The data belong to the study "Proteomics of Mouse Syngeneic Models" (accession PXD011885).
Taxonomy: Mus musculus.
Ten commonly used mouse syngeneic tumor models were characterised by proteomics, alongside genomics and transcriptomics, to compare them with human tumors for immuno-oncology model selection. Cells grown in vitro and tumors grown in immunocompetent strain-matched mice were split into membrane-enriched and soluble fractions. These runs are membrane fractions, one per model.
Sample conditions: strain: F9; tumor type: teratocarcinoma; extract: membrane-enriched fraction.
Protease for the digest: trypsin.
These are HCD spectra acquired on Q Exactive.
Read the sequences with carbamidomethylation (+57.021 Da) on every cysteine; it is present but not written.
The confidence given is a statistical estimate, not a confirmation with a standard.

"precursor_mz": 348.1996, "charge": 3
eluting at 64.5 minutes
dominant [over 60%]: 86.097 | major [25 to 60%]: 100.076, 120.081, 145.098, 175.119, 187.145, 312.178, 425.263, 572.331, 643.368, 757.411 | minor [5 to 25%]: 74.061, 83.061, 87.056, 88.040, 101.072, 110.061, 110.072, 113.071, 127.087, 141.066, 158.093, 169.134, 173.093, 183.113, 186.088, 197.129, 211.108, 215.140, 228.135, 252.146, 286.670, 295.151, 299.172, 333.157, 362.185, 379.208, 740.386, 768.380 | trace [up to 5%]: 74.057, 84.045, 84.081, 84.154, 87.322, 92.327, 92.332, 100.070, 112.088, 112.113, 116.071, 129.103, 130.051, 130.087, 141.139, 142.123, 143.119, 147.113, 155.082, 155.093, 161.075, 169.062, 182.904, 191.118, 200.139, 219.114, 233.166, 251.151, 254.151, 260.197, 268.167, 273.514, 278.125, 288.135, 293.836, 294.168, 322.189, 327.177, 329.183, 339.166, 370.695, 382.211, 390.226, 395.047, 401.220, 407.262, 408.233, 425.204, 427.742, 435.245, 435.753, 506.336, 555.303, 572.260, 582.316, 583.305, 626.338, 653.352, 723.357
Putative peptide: ATLNAFLHR (near certain, 99%)
Mass error: +4.8 ppm | Explained intensity: 74% | Backbone bonds with an ion: 7 of 8 | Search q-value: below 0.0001 | From protein: ATPase family AAA domain-containing protein 3A (Atad3a, Q925I1) | Observed mass: 1041.577 Da
Ions assigned:
74.061: T immonium
86.097: L/I immonium
87.056: N immonium
110.072: H immonium
112.088: R-17 immonium
120.081: F immonium
145.098: a2
155.082: b2-18
158.093: y1-17
173.093: b2
175.119: y1
186.088: int(NA)
187.145: int(TL-28)
191.118: int(AF-28)
197.129: int(TL-18)
200.139: int(LN-28)
215.140: int(TL)
219.114: int(AF)
228.135: int(LN)
251.151: int(LH)
268.167: b3-18
286.670: y4^2
294.168: y2-18
295.151: y2-17
299.172: int(LNA)
312.178: y2
322.189: y5^2
329.183: int(TLN)
333.157: int(NAF)
370.695: y6-17^2
379.208: y6^2
382.211: b4-18
408.233: y3-17
425.263: y3
435.753: y7^2
555.303: y4-17
572.331: y4
626.338: y5-17
643.368: y5
740.386: y6-17
757.411: y6